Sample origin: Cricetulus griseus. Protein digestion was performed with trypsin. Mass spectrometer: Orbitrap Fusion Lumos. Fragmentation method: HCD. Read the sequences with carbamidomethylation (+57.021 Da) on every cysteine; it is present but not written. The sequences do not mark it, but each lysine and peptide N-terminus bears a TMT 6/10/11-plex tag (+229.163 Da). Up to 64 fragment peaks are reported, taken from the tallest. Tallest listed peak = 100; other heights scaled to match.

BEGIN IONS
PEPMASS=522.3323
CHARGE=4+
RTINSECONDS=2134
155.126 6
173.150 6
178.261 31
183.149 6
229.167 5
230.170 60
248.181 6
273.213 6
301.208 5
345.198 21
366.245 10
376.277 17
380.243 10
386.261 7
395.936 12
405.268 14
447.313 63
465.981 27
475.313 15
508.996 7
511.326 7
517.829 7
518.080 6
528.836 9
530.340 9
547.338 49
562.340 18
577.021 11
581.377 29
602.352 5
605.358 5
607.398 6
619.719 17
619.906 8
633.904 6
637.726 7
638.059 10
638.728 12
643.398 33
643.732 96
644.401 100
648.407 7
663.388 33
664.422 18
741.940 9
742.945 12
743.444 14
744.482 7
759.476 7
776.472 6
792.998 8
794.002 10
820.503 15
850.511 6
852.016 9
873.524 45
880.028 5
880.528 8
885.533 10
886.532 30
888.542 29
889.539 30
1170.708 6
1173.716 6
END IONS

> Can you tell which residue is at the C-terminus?
That is lysine (K).

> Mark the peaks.
376.277: y1; 447.313: y2; 562.340: y3; 663.388: y4; 776.472: y5; 873.524: y6; 664.422: y8++; 581.377: y10+++; 345.198: b1; 759.476: b3; 380.243: b3++; 607.398: b5++; 405.268: b5+++; 475.313: b7+++; 508.996: b8+++; 820.503: b9++; 547.338: b9+++; 517.829: prec-H2O++++; 518.080: prec-NH3++++; 230.170: cleaved tag

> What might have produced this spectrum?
{"DGKPKPITDAK": "very high"}

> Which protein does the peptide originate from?
Microtubule-associated protein (H671_4g12678, A0A061I677), residues 738 to 748; it is shared, with other genes numbering 1.

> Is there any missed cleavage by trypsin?
There are none.